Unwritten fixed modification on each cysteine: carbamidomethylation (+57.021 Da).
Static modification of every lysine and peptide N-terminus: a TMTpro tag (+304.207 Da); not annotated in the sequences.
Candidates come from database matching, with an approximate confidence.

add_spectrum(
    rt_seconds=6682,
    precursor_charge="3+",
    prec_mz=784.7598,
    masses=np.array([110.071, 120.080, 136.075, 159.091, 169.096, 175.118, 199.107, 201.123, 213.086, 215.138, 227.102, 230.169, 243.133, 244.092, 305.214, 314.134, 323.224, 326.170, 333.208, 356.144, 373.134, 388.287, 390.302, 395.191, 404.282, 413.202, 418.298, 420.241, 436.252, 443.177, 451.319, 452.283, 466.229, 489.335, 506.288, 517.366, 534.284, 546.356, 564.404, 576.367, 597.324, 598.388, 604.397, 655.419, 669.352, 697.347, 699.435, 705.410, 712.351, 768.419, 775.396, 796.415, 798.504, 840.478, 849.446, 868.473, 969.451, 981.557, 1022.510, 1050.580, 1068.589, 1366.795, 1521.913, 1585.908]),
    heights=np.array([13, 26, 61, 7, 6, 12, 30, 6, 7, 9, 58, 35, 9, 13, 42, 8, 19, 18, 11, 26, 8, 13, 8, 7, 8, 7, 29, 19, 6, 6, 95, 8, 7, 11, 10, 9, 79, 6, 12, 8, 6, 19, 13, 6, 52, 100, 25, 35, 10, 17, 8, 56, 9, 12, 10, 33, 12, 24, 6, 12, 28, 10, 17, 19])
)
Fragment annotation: 451.319: y1 +K, 598.388: y2 +F, 699.435: y3 +T, 798.504: y4 +V, 418.298: b1 +L, 489.335: b2 +A, 576.367: b3 +S, 705.410: b4 +E, 868.473: b5 +Y, 981.557: b6 +L, 1068.589: b7 +S, 1050.580: b7-18, 390.302: a1, 840.478: a5, 314.134: SPE internal, 356.144: PEE internal, 443.177: SPEE internal, 120.080: imm F, 136.075: imm Y, 305.214: intact tag
Likeliest peptide: LASEYLSPEEMVTFK [confident]
Modifications: only the fixed ones | Theoretical neutral mass: 2351.2580 Da | Share of listed intensity explained: 39% | Bond coverage: 11 of 14 | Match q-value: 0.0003 | From protein: U4/U6.U5 tri-snRNP-associated protein 1 (Sart1, Q9Z315) | Position in protein: 386-400 | Protein's organism: Mus musculus | Stretches of unproven order: P8-M11

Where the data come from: Sample source (organism): Mus musculus. Sample details: material: chondrocytes; extract: total protein (unenriched); fraction: 05. The peptides come from proteins digested with trypsin. The instrument used was Orbitrap Fusion Lumos.